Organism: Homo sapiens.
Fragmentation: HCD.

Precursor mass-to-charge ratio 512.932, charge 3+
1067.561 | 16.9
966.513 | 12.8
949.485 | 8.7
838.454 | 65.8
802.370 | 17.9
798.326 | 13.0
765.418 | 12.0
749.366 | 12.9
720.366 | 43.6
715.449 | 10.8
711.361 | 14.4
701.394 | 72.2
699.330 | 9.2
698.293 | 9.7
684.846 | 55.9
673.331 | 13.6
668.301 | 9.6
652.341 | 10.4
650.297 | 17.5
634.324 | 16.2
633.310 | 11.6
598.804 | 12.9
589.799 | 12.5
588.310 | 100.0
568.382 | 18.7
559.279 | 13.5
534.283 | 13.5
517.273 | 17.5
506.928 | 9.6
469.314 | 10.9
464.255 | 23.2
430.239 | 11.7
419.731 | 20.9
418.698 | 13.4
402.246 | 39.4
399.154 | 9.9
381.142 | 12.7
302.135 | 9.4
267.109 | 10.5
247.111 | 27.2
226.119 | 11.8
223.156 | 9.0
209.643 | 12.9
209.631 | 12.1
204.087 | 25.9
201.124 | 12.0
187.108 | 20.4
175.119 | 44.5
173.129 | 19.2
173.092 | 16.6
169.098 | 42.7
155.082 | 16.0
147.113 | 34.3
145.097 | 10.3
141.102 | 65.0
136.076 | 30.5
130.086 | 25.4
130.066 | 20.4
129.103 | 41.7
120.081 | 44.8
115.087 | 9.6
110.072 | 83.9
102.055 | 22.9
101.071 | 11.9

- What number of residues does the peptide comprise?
  It has 14 residues.

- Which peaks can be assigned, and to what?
  y1 (175.119), y3 (402.246), y4 (517.273), y5 (588.310), y6 (701.394), y7 (838.454), y7^2 (419.731), y8 (966.513), y9 (1067.561), y9^2 (534.283), y10^2 (598.804), y11^2 (634.324), y12^2 (684.846), y13^2 (720.366), b2 (169.098), b7 (699.330), b8^2 (418.698), y10-H2O^2 (589.799), y13-H2O^2 (711.361), a2 (141.102), prec-H2O^3 (506.928), internal AT-CO (145.097), internal AT-H2O (155.082), internal AT (173.092), internal TAE (302.135), immonium Q (101.071), immonium E (102.055), immonium H (110.072)

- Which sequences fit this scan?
  PATAETQHIADQVR - 0.99